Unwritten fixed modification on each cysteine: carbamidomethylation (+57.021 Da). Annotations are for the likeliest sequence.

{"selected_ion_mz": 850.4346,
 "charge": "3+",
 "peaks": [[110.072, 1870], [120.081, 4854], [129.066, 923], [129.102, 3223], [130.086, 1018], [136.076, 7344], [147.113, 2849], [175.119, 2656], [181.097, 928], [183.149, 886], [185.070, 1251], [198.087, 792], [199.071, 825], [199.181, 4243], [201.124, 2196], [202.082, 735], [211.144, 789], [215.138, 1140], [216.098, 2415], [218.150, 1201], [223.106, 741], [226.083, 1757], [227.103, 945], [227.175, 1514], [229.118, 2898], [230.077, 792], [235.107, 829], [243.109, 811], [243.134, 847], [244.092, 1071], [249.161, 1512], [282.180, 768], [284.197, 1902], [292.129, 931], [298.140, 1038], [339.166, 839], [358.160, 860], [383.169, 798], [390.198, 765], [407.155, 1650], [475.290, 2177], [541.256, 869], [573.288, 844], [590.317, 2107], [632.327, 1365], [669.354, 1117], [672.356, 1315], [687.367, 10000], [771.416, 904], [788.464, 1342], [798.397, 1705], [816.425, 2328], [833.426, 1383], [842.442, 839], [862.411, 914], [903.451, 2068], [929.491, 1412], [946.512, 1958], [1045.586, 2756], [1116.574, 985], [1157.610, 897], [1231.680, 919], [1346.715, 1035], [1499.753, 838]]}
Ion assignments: {"y1 +K": 147.113, "y2 +A": 218.150, "y5 +GTV": 475.290, "y6 +N(deam)": 590.317, "y7 +P": 687.367, "y8 +E": 816.425, "y9 +I": 929.491, "y11 +DL": 1157.610, "b5": 573.288, "b6 +V": 672.356, "b7 +V": 771.416, "y1-H2O": 129.102, "y1-NH3": 130.086, "y2-NH3": 201.124, "y7-H2O": 669.354, "y8-H2O": 798.397, "int. DIE": 358.160, "immonium Y": 136.076}
Interpretation: SKDIEVVEESYLDLIEPN(deam)GTVAK, 98%
Calculated mass: 2548.2796 Da | Intensity explained: 40% | Residues the ladder does not order: S1-E5, E8-L12, D13-L14, G19-V21

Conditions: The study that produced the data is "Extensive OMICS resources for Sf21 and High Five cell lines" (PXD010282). Organisms in this study: Spodoptera frugiperda and Trichoplusia ni. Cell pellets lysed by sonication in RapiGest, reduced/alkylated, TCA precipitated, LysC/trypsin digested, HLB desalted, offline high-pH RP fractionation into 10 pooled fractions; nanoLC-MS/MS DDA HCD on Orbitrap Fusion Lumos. Sample details: strain: Sf21; material: cells; extract: tryptic peptides, high pH reversed-phase prefractionated; method: MaxQuant Andromeda peak list, HCD FTMS. Digestion enzyme: trypsin. Charge deconvolution was applied to those fragments whose charge was readable.